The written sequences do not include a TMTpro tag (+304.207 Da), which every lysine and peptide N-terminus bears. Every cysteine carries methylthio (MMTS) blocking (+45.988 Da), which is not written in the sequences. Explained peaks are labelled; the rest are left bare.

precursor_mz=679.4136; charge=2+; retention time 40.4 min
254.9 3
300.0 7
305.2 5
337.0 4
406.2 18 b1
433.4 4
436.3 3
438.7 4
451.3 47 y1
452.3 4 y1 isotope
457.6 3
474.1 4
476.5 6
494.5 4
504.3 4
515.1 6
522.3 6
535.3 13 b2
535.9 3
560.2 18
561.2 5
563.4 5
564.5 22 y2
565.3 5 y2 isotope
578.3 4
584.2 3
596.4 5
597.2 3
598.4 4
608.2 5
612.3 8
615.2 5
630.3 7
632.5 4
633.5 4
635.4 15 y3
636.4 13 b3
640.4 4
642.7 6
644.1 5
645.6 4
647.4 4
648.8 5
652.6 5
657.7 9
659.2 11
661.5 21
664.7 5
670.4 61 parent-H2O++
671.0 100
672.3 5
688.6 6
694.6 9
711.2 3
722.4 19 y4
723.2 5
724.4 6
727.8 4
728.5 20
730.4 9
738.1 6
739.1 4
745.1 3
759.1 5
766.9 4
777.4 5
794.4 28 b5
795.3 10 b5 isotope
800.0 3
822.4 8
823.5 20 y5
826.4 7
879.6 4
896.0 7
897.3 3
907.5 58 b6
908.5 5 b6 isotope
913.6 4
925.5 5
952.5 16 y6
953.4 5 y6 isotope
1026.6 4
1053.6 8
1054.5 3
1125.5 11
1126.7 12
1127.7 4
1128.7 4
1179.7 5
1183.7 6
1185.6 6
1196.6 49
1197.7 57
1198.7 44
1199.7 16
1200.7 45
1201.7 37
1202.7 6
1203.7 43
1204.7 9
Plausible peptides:
#1 TETSAIK [99%]
Chemical formula: C47[13C]14H106N10[15N]4O19
Calculated monoisotopic mass: 1356.8110 Da
Precursor error: +1.2 ppm
Intensity explained: 30%
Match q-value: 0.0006
Source protein: Roundabout homolog 1 (ROBO1, Q9Y6N7)
Position in protein: 616-622
Species: Homo sapiens
Measured neutral mass: 1356.813 Da
Order not fixed by the main ion series: none

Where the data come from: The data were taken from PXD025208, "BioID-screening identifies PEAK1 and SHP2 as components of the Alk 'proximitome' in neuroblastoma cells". In terms of species, the sample is from Homo sapiens. Streptavidin pull-down of biotinylated proteins, on-bead LysC/trypsin digestion, TMTpro 16-plex labelling, high-pH reversed-phase fractionation into 5 fractions; nanoLC C18 on Orbitrap Fusion Lumos, SPS-MS3 reporter quantitation. Conditions of this sample: strain: neuroblastoma cell line expressing inducible ALK-BirA*; material: cells; extract: streptavidin pull-down of biotinylated proteins. Digest: trypsin. The mass spectrometer used was Orbitrap Fusion Lumos, with CID as the fragmentation method. MS2 resolution: low (0.5 m/z tolerance).